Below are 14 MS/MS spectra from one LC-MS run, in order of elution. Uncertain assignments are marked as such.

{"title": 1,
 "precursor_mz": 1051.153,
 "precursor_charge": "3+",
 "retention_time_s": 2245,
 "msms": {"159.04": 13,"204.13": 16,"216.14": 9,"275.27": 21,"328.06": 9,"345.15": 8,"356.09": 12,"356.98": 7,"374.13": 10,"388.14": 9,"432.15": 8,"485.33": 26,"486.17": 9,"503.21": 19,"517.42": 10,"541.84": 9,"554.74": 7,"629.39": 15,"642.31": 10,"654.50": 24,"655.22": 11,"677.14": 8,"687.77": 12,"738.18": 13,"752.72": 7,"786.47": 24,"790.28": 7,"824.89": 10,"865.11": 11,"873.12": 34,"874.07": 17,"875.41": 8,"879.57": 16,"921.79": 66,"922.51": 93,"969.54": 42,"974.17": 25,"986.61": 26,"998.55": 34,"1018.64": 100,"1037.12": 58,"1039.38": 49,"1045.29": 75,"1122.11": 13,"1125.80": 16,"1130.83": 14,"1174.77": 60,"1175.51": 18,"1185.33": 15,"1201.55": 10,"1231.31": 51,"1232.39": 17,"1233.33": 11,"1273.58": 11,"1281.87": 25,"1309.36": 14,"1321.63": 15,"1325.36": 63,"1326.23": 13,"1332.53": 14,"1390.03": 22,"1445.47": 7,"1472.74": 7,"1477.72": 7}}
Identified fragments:
969.54 → y9
541.84 → y10(2+) +I
654.50 → y12(2+) +PK
738.18 → y13(2+) +S[+79.9663]
824.89 → y15(2+) +SS
921.79 → y17(2+) +PP
1130.83 → y21(2+)
1174.77 → y22(2+) +S
1231.31 → y23(2+) +L
1281.87 → y24(2+) +T
1325.36 → y25(2+) +S
1390.03 → y26(2+) +E
998.55 → y28(3+) +SQ
159.04 → b2 +SA
374.13 → b4 +SQ
503.21 → b5 +E
1309.36 → b13
752.72 → b15(2+) +PP
1122.11 → y21-18(2+)
1125.80 → y22-98(2+)
356.09 → b4-18
986.61 → b20-98(2+)
485.33 → y9(2+) or b5-18
873.12 → y17-98(2+) or y16(2+)
1018.64 → precursor-98(3+)
1045.29 → precursor-18(3+)
Assignment: SASQESTLSDDSTPPSSS[+79.9663]PKIPGGPRQETK
How sure: 75%
Could also be: SASQESTLSDDSTPPSS[+79.9663]SPKIPGGPRQETK 10%
These differ only in where the modification sits.
Organism: Mus musculus

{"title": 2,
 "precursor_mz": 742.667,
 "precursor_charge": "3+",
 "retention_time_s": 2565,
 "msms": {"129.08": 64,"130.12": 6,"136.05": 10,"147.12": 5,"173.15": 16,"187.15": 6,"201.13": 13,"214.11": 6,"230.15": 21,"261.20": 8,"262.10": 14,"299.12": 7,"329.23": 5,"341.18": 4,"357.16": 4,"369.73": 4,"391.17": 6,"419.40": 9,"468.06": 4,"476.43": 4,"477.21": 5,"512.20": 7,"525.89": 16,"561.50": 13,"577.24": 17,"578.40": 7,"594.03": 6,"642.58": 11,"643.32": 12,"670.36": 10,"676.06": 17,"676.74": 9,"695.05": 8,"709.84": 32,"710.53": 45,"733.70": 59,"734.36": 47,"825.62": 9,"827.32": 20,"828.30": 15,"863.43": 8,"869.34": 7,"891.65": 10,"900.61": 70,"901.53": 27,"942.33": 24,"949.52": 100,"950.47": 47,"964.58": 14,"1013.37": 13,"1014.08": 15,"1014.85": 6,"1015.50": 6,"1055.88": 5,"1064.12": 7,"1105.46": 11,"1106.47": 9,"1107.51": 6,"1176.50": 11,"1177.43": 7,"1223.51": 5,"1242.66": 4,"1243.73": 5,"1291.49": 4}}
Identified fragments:
262.10 → y2 +SR
391.17 → y3 +E
577.24 → y4 +W
827.32 → y6 +SY
942.33 → y7 +D
1105.46 → y8 +Y
1176.50 → y9 +A
1291.49 → y10 +D
949.52 → y15(2+)
1013.37 → y16(2+) +K
676.06 → y16(3+)
1064.12 → y17(2+) +T
201.13 → b2 +VT
329.23 → b3 +K
525.89 → b9(2+)
561.50 → b10(2+) +A
642.58 → b11(2+) +Y
825.62 → b14(2+) +DSY
964.58 → y16-98(2+)
369.73 → b7-98(2+)
419.40 → b8-98(2+)
477.21 → b9-98(2+)
512.20 → b10-98(2+)
594.03 → b11-98(2+)
695.05 → b13-98(2+)
869.34 → b15-98(2+)
173.15 → a2
900.61 → y15-98(2+) or y14(2+)
136.05 → imm(Y)
578.40 → y4 isotope
1106.47 → y8 isotope
1177.43 → y9 isotope
Assignment: VTKPSRS[+79.9663]VDAYDSYWESR
How sure: 65%
Could also be: VTKPS[+79.9663]RSVDAYDSYWESR 30%
These differ only in where the modification sits.

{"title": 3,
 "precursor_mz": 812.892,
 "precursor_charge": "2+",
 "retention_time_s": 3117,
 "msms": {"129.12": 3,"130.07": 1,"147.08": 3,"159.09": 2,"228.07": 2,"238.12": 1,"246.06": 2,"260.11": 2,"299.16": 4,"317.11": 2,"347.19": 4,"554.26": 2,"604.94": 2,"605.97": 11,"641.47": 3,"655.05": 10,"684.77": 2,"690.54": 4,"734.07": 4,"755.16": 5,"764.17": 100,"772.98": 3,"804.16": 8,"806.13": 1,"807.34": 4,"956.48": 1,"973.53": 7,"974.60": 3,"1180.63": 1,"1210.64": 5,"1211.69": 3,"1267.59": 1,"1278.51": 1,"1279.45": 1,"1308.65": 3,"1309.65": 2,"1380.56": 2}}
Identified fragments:
147.08 → y1 +K
260.11 → y2 +L
347.19 → y3 +S
973.53 → y8
1308.65 → y11 +PAS[+79.9663]
655.05 → y11(2+)
690.54 → y12(2+) +A
734.07 → y13(2+) +S
159.09 → b2 +SA
246.06 → b3 +S
317.11 → b4 +A
1278.51 → b12
129.12 → y1-18
956.48 → y8-17
1210.64 → y11-98
605.97 → y11-98(2+)
641.47 → y12-98(2+)
684.77 → y13-98(2+)
228.07 → b3-18
299.16 → b4-18
554.26 → b7-98
807.34 → b9-98
1180.63 → b12-98
1267.59 → b13-98
1380.56 → b14-98
764.17 → precursor-98(2+)
974.60 → y8 isotope
1279.45 → b12 isotope
1309.65 → y11 isotope
Assignment: SASAPAS[+79.9663]PREMISLK
How sure: 98%
Calculated monoisotopic mass: 1623.7692 Da | Organism: Mus musculus

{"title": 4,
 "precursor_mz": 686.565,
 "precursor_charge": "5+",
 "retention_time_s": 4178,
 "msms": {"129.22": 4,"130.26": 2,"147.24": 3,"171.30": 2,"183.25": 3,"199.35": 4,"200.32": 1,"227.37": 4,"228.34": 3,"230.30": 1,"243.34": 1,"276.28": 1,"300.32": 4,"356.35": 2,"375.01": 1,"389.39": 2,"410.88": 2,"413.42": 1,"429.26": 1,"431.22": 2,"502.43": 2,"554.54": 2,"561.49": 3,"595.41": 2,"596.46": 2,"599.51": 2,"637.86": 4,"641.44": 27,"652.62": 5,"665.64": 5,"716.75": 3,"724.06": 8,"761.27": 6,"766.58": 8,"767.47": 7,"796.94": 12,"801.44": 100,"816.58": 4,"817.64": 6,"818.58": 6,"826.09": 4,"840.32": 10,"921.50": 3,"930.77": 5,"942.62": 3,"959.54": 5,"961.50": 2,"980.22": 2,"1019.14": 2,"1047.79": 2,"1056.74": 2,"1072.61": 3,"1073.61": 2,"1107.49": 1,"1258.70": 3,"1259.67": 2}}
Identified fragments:
147.24 → y1 +K
921.50 → y8
817.64 → y13(2+)
942.62 → y15(2+) +HL
959.54 → b10-17
Assignment: AGVPLRVEGPPDKEVHLILYHWTHSFSSQK via the M+1 peak
How sure: 90%
Calculated monoisotopic mass: 3426.7837 Da | Organism: Mus musculus

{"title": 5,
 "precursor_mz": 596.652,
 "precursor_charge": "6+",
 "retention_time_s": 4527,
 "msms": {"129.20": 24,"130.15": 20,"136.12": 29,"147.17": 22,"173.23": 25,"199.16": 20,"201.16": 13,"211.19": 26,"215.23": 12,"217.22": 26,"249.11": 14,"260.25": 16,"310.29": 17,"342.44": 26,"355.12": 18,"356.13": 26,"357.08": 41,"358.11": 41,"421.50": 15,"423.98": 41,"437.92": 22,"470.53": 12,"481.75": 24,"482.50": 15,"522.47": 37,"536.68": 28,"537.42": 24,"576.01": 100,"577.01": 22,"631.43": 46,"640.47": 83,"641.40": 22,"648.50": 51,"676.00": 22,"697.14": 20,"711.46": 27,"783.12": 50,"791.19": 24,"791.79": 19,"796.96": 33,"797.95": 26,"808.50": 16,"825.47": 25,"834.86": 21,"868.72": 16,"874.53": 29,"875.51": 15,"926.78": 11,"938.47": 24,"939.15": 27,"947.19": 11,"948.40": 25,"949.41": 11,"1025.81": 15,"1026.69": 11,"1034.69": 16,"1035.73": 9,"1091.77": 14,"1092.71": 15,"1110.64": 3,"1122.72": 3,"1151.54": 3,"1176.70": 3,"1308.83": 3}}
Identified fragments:
147.17 → y1 +K
260.25 → y2 +I
199.16 → y3(2+) +H
825.47 → y6 +WLE
481.75 → y7(2+) +H
576.01 → y9(2+) +ST
640.47 → y10(2+) +E
697.14 → y11(2+) +L
947.19 → y15(2+)
834.86 → y20(3+)
868.72 → y21(3+) +T
711.46 → b6
874.53 → b7 +Y
437.92 → b7(2+)
1034.69 → b17(2+)
1091.77 → b18(2+) +N
808.50 → y6-17
136.12 → imm(Y)
875.51 → b7 isotope
Assignment: KLKEIVYPTIEETHWLSNLESTHWLEHIK via the M+1 peak
How sure: 95%
Calculated monoisotopic mass: 3572.8668 Da | Organism: Mus musculus

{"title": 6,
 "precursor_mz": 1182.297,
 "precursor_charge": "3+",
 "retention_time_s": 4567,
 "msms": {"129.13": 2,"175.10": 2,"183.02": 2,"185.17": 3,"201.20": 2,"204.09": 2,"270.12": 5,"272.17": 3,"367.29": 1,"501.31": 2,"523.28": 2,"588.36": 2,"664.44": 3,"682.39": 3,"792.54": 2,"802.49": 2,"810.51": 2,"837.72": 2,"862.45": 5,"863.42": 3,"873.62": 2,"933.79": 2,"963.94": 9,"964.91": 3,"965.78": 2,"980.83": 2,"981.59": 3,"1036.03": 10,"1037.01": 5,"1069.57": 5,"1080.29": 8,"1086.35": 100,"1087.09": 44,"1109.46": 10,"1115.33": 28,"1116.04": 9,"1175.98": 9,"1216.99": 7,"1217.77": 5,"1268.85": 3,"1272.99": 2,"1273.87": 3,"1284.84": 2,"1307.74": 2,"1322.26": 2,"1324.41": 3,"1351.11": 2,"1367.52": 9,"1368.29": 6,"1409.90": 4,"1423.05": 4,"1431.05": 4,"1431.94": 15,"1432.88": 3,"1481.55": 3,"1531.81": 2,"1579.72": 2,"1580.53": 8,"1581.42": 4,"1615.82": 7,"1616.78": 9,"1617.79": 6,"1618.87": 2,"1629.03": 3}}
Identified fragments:
175.10 → y1 +R
501.31 → y4 +PTK
588.36 → y5 +S
802.49 → y7 +TL
873.62 → y8 +A
1307.74 → y12
1086.35 → y20(2+)
1216.99 → y23(2+) +SSS
1367.52 → y26(2+) +STI
1115.33 → y32(3+)
201.20 → b2 +VT
682.39 → b7
810.51 → b8 +Q
270.12 → b3-18
664.44 → b7-18
1080.29 → y31-18(3+) or y31-17(3+)
1175.98 → precursor-18(3+)
Assignment: VTSPPTVQSTISSSPIHQLSSTIGTYATLSPTKR via the M+2 peak
How sure: 50%
Could also be: VTSPPTVQSTISSSPIHQ[+0.9840]LSSTIGTYATLSPTKR via the M+1 peak 40%
Deamidation and a 13C precursor both add about 1 Da.
Organism: Mus musculus

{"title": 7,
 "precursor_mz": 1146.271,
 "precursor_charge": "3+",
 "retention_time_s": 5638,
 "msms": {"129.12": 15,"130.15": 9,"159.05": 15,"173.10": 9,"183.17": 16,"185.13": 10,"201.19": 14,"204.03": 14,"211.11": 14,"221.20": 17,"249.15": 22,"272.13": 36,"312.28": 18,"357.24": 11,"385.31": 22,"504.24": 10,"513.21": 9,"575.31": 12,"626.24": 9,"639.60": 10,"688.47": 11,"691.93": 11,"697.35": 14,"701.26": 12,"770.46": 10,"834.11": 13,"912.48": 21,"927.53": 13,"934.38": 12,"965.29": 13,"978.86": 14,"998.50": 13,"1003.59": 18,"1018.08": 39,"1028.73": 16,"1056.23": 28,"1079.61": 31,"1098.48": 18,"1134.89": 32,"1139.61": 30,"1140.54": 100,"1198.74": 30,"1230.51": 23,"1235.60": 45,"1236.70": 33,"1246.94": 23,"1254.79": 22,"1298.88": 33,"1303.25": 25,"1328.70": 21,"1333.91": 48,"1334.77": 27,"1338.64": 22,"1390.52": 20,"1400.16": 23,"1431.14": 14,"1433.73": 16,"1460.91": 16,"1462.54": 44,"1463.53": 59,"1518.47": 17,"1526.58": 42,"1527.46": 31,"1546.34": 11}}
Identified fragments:
159.05 → y3(2+) +AVK
701.26 → y7
834.11 → y15(2+)
934.38 → y17(2+) +SI
1098.48 → y20(2+) +EQA
1254.79 → y23(2+) +LEA
1333.91 → y25(2+) +AS
1390.52 → y26(2+) +L
927.53 → y26(3+)
1433.73 → y27(2+) +S
1462.54 → y28(2+) +G
1526.58 → y29(2+) +Q
1018.08 → y29(3+)
201.19 → b2 +EA
272.13 → b3 +A
385.31 → b4 +I
513.21 → b5 +Q
770.46 → b8 +GSL
688.47 → b20(3+)
965.29 → b28(3+)
129.12 → y1-18
183.17 → b2-18
173.10 → a2
357.24 → a4
1079.61 → y31(3+) or b21-18(2+)
Assignment: EAAIQGSLASLEAEQASIRHLGNQMEASLLAVK via the M+1 peak
How sure: 85%
Calculated monoisotopic mass: 3434.7828 Da | Organism: Mus musculus

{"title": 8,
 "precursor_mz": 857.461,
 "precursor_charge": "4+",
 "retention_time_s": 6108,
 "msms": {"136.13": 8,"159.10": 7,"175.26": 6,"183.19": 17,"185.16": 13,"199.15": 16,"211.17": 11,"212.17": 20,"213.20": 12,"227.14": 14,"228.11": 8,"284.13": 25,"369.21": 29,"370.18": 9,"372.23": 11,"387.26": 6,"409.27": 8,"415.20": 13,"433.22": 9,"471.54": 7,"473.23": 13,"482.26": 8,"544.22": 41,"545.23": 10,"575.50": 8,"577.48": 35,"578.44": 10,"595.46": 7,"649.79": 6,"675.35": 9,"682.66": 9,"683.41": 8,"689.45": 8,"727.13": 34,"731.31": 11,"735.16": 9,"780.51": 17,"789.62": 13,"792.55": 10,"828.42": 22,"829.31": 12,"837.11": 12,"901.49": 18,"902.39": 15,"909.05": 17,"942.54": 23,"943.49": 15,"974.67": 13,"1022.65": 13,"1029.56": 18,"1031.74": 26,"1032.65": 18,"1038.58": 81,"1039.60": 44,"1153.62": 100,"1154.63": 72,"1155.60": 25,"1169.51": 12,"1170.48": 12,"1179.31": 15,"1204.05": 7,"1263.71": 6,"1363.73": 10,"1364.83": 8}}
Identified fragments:
175.26 → y1 +R
369.21 → y3 +PP
185.16 → y3(2+)
482.26 → y4 +L
595.46 → y5 +L
942.54 → y8 +PSY
1153.62 → y10 +PN
1363.73 → y12 +PL
682.66 → y12(2+)
227.14 → b2 +LL
1263.71 → b11
689.45 → b13(2+) +GG
789.62 → b15(2+) +LS
974.67 → b19(2+)
1031.74 → b20(2+) +N
828.42 → y7-17
1038.58 → y9-18
837.11 → b16-18(2+)
909.05 → b18-18(2+)
1022.65 → b20-18(2+)
199.15 → a2
577.48 → y10(2+) or y5-18
136.13 → imm(Y)
370.18 → y3 isotope
829.31 → y7-17 isotope
943.49 → y8 isotope
1039.60 → y9-18 isotope
1154.63 → y10 isotope
1364.83 → y12 isotope
Assignment: LLEGEETRFSTGGLSISGLNPLPNPSYLLPPR via the M+2 peak
How sure: 90%
Calculated monoisotopic mass: 3423.8038 Da | Organism: Mus musculus

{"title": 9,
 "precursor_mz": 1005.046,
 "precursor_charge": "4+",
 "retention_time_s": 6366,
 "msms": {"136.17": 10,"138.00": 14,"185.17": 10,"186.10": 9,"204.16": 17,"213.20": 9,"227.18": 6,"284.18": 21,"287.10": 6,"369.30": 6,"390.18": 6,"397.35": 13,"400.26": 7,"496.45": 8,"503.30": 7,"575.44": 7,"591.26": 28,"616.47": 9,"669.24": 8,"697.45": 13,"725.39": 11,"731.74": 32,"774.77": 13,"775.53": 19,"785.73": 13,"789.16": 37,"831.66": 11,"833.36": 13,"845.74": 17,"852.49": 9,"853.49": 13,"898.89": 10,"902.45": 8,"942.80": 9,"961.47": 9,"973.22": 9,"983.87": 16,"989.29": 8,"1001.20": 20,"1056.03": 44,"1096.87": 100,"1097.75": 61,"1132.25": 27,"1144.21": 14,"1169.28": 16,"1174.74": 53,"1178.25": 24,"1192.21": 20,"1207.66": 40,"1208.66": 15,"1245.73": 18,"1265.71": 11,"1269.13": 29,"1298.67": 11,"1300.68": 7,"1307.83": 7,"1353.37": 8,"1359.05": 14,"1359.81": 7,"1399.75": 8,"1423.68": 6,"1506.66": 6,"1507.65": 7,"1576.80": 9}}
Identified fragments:
1576.80 → y15
845.74 → y16(2+) +L
983.87 → y18(2+) +YI
1096.87 → y20(2+) +PE
731.74 → y20(3+)
1178.25 → y21(2+) +Y
1056.03 → y28(3+)
1174.74 → y31(3+) +QEV
1207.66 → y32(3+) +V
213.20 → b2 +VL
284.18 → b3 +A
397.35 → b4 +L
496.45 → b5 +V
852.49 → b8 +QEV
831.66 → b15(2+)
961.47 → b17(2+) +YP
1269.13 → b22(2+)
1169.28 → y21-18(2+)
185.17 → a2
1307.83 → a12
725.39 → a7 or y20-18(3+)
789.16 → y7 or y15(2+)
136.17 → imm(Y)
Assignment: VLALVQEVPRN[+0.9840]DVNIYPEYILPGIAHLAQDDATIVR via the M+1 peak
How sure: 40%
Could also be: VLALVQEVPRNDVN[+0.9840]IYPEYILPGIAHLAQDDATIVR via the M+1 peak 35%; VLALVQ[+0.9840]EVPRNDVNIYPEYILPGIAHLAQDDATIVR via the M+1 peak 10%; VLALVQEVPRNDVNIYPEYILPGIAHLAQ[+0.9840]DDATIVR via the M+1 peak 5%
Organism: Mus musculus

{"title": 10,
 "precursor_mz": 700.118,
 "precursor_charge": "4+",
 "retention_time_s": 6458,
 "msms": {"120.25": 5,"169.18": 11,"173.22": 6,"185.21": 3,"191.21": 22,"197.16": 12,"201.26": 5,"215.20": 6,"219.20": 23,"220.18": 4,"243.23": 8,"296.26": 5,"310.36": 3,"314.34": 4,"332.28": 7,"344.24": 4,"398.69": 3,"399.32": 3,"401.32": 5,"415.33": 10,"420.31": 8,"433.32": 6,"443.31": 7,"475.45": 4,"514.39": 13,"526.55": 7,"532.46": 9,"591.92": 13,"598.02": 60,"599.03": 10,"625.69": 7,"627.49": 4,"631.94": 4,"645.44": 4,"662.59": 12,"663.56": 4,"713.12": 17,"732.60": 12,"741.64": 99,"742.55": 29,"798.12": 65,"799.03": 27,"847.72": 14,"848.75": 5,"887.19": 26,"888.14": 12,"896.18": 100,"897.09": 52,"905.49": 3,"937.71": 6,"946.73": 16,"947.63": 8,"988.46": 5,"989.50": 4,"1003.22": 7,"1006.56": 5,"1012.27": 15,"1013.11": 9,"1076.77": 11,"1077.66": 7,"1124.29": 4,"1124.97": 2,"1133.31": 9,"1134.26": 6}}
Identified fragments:
420.31 → y4
662.59 → y11(2+)
713.12 → y12(2+) +T
741.64 → y13(2+) +G
798.12 → y14(2+) +L
847.72 → y15(2+) +V
896.18 → y16(2+) +P
946.73 → y17(2+) +T
1012.27 → y18(2+) +M
1076.77 → y19(2+) +E
1133.31 → y20(2+) +L
219.20 → b2 +AF
332.28 → b3 +I
433.32 → b4 +T
645.44 → b6 +VL
905.49 → b8 +EM
1006.56 → b9 +T
215.20 → y2-17
732.60 → y13-18(2+)
887.19 → y16-18(2+)
415.33 → b4-18
514.39 → b5-18
988.46 → b9-18
191.21 → a2
532.46 → b5 or y14(3+)
598.02 → y16(3+) or y10(2+)
120.25 → imm(F)
Assignment: AFITVLEMTPVLGTEIINYRDGMGR via the M+1 peak
How sure: 99%
Calculated monoisotopic mass: 2795.4350 Da | Organism: Mus musculus

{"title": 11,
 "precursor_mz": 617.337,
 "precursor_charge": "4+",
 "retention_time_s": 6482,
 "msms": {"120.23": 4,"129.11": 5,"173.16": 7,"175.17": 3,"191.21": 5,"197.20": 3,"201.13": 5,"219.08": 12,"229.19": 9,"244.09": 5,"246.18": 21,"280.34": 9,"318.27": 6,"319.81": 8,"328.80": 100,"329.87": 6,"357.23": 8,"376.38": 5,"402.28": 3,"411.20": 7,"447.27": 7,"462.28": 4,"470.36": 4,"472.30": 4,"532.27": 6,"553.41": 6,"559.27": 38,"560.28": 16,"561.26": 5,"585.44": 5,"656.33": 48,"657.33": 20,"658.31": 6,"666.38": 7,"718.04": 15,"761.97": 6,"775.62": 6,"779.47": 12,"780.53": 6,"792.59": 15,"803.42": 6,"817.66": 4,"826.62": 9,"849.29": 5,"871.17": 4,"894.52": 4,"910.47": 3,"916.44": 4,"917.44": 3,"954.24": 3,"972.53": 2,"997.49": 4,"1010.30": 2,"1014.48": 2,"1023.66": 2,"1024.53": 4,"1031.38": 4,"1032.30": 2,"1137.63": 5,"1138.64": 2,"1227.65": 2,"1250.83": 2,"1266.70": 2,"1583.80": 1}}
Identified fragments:
175.17 → y1 +R
246.18 → y2 +A
462.28 → y4 +TD
559.27 → y5 +P
280.34 → y5(2+)
656.33 → y6 +P
328.80 → y6(2+)
997.49 → y9 +DLL
718.04 → y13(2+)
775.62 → y14(2+) +D
219.08 → b2 +FA
318.27 → b3 +V
447.27 → b4 +E
803.42 → b7 +LNE
916.44 → b8 +L
1031.38 → b9 +D
1227.65 → b11 +PV
1583.80 → b14 +LKD
792.59 → b14(2+)
954.24 → b17(2+) +LLP
229.19 → y2-17
201.13 → b2-18
191.21 → a2
917.44 → b8 isotope
1032.30 → b9 isotope
Assignment: FAVELNELDPVLKDLLPPTDAR via the M+1 peak
How sure: 95%
Calculated monoisotopic mass: 2464.3213 Da | Organism: Mus musculus

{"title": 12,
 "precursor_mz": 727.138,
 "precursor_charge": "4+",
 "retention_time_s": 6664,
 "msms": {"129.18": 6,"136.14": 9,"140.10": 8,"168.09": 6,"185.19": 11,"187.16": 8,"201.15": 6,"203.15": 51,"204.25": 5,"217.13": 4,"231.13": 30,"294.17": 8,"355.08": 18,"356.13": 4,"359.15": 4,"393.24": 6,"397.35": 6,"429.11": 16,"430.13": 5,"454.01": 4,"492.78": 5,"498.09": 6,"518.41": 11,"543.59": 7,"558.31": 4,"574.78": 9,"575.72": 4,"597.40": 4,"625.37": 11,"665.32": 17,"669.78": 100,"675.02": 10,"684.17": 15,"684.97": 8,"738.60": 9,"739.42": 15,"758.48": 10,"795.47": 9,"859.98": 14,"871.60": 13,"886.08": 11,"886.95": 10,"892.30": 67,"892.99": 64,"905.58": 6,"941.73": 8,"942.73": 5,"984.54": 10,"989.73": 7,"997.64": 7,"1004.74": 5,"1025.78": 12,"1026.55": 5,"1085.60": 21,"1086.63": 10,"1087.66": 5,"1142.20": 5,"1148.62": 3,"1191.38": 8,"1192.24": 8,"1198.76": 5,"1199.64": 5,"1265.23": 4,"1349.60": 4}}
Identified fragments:
294.17 → y2 +FK
393.24 → y3 +V
758.48 → y6 +DHL
871.60 → y7 +L
984.54 → y8 +L
492.78 → y8(2+)
1085.60 → y9 +T
543.59 → y9(2+)
1198.76 → y10 +L
941.73 → y16(2+)
1025.78 → y18(2+) +PA
684.17 → y18(3+)
859.98 → y22(3+)
892.30 → y23(3+) +P
231.13 → b2 +TE
129.18 → y1-18
625.37 → y5-18
1142.20 → y20-18(2+)
203.15 → a2
1086.63 → y9 isotope
Assignment: TEPFENHPALEIAEQLTLLDHLVFK via the M+1 peak
How sure: 98%
Calculated monoisotopic mass: 2903.5069 Da

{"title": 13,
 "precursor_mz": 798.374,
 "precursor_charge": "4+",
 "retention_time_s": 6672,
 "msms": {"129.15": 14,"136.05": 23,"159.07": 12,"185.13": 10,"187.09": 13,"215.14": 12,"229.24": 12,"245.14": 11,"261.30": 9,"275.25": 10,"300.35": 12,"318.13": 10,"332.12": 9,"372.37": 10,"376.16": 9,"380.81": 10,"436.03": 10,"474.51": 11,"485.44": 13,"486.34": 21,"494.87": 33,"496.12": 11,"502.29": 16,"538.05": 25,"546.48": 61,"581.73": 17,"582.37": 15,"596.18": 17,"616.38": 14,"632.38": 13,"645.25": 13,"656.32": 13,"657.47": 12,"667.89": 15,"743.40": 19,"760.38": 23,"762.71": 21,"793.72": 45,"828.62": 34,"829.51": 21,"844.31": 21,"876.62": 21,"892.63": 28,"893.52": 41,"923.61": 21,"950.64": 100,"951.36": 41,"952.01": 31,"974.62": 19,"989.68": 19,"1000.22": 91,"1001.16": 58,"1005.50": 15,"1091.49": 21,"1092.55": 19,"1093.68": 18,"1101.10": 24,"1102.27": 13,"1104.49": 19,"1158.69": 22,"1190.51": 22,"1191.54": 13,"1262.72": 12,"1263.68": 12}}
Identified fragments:
616.38 → y5
844.31 → y7 +LD
1104.49 → y9 +ME
1262.72 → y11 +SA
828.62 → y14(2+) +MDF
950.64 → y16(2+) +DE
1000.22 → y17(2+) +V
1101.10 → y19(2+) +CV
1158.69 → y20(2+) +D
760.38 → b6
380.81 → b6(2+)
494.87 → b8(2+) +LD
1091.49 → b9 +C
1190.51 → b10 +V
645.25 → b11(2+) +V
129.15 → y1-18
743.40 → b6-17
546.48 → b9(2+) or b4
793.72 → precursor-18(4+)
1191.54 → b10 isotope
Assignment: QFNRDVLDCVVDEMDFSAMELDEALRK via the M+2 peak
How sure: 98%
Calculated monoisotopic mass: 3187.4624 Da | Organism: Mus musculus

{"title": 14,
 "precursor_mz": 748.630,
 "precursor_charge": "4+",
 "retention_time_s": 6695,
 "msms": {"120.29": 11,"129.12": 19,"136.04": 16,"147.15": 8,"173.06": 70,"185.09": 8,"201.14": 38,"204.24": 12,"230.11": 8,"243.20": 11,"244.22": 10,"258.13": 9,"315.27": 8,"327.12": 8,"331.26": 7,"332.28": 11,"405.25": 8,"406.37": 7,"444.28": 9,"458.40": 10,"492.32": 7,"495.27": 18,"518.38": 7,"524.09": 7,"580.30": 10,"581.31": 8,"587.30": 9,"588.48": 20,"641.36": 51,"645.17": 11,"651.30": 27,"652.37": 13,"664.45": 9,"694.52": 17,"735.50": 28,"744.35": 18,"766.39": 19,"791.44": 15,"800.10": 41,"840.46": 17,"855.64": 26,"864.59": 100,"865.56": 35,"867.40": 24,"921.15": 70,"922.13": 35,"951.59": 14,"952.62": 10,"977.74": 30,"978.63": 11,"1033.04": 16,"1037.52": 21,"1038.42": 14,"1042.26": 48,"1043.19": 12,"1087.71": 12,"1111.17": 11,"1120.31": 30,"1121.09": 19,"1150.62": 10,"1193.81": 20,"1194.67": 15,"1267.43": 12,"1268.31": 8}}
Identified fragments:
147.15 → y1 +K
204.24 → y2 +G
332.28 → y3 +Q
495.27 → y4 +Y
651.30 → y6 +GV
766.39 → y7 +D
867.40 → y8 +T
735.50 → y14(2+)
800.10 → y15(2+) +E
864.59 → y16(2+) +E
921.15 → y17(2+) +L
977.74 → y18(2+) +L
1042.26 → y19(2+) +E
1120.31 → y21(2+) +GV
1193.81 → y22(2+) +F
1267.43 → y23(2+) +F
201.14 → b2 +TV
458.40 → b5 +SGI
230.11 → b5(2+)
405.25 → b8(2+) +FFG
1037.52 → b10 +VE
1150.62 → b11 +L
129.12 → y1-18
1033.04 → y19-18(2+)
1111.17 → y21-18(2+)
327.12 → b4-18
587.30 → b6-18
951.59 → b18-18(2+)
173.06 → a2
136.04 → imm(Y)
652.37 → y6 isotope
1038.42 → b10 isotope
Assignment: TVSGIFFGVELLEEGRGQGFTDGVYQGK via the M+1 peak
How sure: 99%
Calculated monoisotopic mass: 2989.4822 Da | Organism: Mus musculus

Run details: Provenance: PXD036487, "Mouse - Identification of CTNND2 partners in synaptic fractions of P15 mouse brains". The sample is from Mus musculus. Sample details: strain: Swiss; material: brain synaptic membrane fraction; time: postnatal day 15. Proteolysis: trypsin. Fragmentation was carried out by HCD, with Orbitrap Fusion as the instrument. Fragments were measured at unit resolution, so match them within 0.5 m/z.